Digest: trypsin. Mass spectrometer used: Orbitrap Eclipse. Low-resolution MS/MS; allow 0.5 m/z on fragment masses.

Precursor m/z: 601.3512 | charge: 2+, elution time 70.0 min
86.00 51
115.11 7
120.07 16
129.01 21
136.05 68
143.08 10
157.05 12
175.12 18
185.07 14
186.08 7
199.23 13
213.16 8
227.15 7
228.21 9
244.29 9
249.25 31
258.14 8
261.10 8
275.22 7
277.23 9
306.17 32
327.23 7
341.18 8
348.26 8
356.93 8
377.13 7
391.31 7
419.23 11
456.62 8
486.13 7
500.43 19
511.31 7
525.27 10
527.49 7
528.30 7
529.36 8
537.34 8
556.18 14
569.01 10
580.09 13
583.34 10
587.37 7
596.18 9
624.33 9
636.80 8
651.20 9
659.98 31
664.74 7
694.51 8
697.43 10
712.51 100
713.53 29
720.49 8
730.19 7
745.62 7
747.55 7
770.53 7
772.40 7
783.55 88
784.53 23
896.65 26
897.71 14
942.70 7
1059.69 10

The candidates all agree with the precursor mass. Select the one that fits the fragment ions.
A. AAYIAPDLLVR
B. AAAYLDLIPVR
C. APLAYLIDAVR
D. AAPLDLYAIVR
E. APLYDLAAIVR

A

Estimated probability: 0.99
Marked peaks: 175.12 y1+ | 500.43 y4+ | 712.51 y6+ | 356.93 y6++ | 783.55 y7+ | 896.65 y8+ | 1059.69 y9+ | 143.08 b2+ | 306.17 b3+ | 419.23 b4+ | 587.37 b6+ | 694.51 y6-H2O+ | 115.11 a2+ | 391.31 a4+ | 86.00 imm L/I | 136.05 imm Y | 713.53 y6+ isotope | 784.53 y7+ isotope | 897.71 y8+ isotope